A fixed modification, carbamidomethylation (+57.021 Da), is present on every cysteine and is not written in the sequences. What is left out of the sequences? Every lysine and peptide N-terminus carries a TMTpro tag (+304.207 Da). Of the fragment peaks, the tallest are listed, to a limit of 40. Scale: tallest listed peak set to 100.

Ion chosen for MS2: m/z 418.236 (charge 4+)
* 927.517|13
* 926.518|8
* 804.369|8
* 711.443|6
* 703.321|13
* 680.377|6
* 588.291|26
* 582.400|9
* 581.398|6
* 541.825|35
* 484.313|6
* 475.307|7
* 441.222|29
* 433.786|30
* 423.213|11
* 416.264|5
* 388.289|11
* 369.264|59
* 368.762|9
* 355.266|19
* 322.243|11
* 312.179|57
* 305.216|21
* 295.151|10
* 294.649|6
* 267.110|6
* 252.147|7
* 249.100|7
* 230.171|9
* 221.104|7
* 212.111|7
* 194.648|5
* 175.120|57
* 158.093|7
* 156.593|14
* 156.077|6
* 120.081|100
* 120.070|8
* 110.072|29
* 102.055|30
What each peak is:
imm(E) 102.055
imm(H) 110.072
imm(F) 120.081
y2(2+) 156.593
y1-NH3 158.093
y1 175.120
y3-H2O(2+) 212.111
int. EH-H2O 249.100
int. EH 267.110
y4(2+) 294.649
y2-NH3 295.151
whole tag 305.216
y2 312.179
b1(2+) 369.264
y3-H2O 423.213
b2(2+) 433.786
y3 441.222
b3-H2O(2+) 475.307
b3(2+) 484.313
b4(2+) 541.825
y4 588.291
y5 703.321
y6 804.369
Best match: KETDFEHR (confidence 0.99)
Calculated mass: 1668.9081 Da | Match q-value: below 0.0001 | From protein: ATP-dependent 6-phosphofructokinase, liver type (Pfkl, P12382) | Residues: 727-734 | Neutral mass: 1668.915 Da | Order taken from the database: none

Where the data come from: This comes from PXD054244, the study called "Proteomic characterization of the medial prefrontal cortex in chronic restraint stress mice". Sample species: Mus musculus. The proteins had been digested by trypsin. The data come from Orbitrap Fusion Lumos.